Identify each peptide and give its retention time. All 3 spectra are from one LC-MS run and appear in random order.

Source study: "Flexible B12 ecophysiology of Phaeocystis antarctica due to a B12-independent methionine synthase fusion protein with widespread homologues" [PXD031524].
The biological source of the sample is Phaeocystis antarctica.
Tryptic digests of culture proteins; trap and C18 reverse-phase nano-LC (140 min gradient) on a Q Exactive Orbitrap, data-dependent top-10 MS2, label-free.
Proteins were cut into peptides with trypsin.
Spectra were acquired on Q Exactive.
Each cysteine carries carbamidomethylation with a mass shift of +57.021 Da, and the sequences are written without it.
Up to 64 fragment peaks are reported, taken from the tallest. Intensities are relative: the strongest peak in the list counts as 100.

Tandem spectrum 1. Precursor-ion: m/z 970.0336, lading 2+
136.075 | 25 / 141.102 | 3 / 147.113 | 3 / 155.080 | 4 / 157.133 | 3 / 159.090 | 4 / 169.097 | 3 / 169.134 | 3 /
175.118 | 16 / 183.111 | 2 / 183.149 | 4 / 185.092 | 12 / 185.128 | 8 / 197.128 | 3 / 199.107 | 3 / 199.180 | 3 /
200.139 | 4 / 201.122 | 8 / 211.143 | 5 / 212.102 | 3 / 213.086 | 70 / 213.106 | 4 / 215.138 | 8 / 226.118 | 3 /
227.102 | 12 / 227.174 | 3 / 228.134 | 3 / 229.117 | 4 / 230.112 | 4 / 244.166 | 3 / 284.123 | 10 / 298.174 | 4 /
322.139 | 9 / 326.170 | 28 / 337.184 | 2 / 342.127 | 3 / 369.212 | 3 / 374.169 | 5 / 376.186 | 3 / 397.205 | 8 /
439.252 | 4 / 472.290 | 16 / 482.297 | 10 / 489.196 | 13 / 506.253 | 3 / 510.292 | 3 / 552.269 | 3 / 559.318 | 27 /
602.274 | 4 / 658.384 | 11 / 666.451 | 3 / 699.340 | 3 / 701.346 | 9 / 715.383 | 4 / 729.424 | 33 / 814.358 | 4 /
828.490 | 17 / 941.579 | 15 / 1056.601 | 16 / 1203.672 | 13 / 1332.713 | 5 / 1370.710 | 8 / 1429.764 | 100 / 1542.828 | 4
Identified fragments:
mz,ion
175.118,y1
472.290,y4
559.318,y5
658.384,y6
729.424,y7
828.490,y8
941.579,y9
1056.601,y10
1203.672,y11
1332.713,y12
1429.764,y13
715.383,y13 2+
1542.828,y14
185.128,b2
397.205,b4
510.292,b5
157.133,a2
369.212,a4
482.297,a5
141.102,internal-AP-CO
169.097,internal-AP
183.111,internal-LS-H2O
183.149,internal-LP-CO
185.092,internal-SP
199.107,internal-PE-CO
201.122,internal-LS
211.143,internal-LP
213.086,internal-PD
227.102,internal-PE
229.117,internal-DL
284.123,internal-APD
298.174,internal-SPL
326.170,internal-PDL
374.169,internal-PEF
376.186,internal-FDL
489.196,internal-PEFD
552.269,internal-PDLPE
701.346,internal-PEFDLV
Potential peptides:
1) LAPDLPEFDLVAVSPLSR - 99%
Retention time: 103.7 min

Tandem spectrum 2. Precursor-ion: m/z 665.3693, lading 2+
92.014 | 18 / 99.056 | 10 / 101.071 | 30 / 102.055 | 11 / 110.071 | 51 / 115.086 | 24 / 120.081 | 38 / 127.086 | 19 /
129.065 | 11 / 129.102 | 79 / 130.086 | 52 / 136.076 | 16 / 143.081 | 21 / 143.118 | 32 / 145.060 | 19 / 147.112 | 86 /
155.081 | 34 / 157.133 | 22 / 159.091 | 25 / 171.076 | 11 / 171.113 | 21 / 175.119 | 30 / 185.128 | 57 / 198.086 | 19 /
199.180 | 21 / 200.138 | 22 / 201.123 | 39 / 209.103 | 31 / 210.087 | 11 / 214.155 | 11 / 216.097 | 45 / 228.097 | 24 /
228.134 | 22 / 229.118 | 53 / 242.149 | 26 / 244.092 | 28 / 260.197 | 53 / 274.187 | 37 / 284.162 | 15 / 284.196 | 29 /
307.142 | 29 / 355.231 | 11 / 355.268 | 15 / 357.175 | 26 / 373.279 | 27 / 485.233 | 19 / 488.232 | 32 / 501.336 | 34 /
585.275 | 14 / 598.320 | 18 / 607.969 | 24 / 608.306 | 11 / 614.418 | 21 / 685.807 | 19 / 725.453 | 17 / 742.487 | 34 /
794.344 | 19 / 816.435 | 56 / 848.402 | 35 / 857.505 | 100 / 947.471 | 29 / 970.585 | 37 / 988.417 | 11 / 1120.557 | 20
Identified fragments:
mz,ion
147.112,y1
260.197,y2
373.279,y3
501.336,y4
614.418,y5
742.487,y6
857.505,y7
970.585,y8
145.060,b2
129.102,y1-H2O
130.086,y1-NH3
355.268,y3-H2O
725.453,y6-NH3
228.097,b3-H2O
355.231,internal-IQI
357.175,internal-LDQ
485.233,internal-DQIQ
101.071,immonium Q
Potential peptides:
1) GSTNLDQIQIIK - 99%
Retention time: 57.7 min

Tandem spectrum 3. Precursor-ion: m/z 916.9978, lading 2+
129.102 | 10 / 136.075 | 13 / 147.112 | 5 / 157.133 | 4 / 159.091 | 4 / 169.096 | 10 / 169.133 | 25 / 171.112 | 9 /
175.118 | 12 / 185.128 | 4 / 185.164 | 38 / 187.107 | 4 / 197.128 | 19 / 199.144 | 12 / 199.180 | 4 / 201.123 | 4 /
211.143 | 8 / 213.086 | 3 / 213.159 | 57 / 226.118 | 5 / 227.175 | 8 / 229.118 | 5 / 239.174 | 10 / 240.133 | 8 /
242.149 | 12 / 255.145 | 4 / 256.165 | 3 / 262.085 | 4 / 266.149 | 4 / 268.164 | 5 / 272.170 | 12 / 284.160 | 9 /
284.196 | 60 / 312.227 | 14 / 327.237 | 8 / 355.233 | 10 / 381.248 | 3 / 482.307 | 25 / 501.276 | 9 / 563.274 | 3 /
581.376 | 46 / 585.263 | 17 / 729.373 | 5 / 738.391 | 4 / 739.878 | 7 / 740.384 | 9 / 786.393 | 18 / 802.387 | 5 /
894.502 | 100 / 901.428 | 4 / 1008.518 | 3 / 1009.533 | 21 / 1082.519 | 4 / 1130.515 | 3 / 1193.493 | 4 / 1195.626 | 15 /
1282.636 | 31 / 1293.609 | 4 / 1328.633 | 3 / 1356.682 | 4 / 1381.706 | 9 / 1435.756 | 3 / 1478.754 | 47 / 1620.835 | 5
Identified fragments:
mz,ion
175.118,y1
272.170,y2
482.307,y4
581.376,y5
894.502,y8
1009.533,y9
1282.636,y11
1381.706,y12
1478.754,y13
739.878,y13 2+
1620.835,y15
213.159,b2
284.196,b3
355.233,b4
255.145,y2-NH3
185.164,a2
327.237,a4
169.096,internal-AP
169.133,internal-PV-CO
171.112,internal-VA
187.107,internal-VS
197.128,internal-PV
211.143,internal-PL
213.086,internal-DP
240.133,internal-AAP
242.149,internal-VAA
266.149,internal-PVS-H2O
268.164,internal-APV
284.160,internal-PVS
585.263,internal-PVSWD
159.091,immonium W
740.384,y13 2+ isotope
Potential peptides:
1) LVAAPVSWDPTDVPLPR - 99%
Retention time: 87.7 min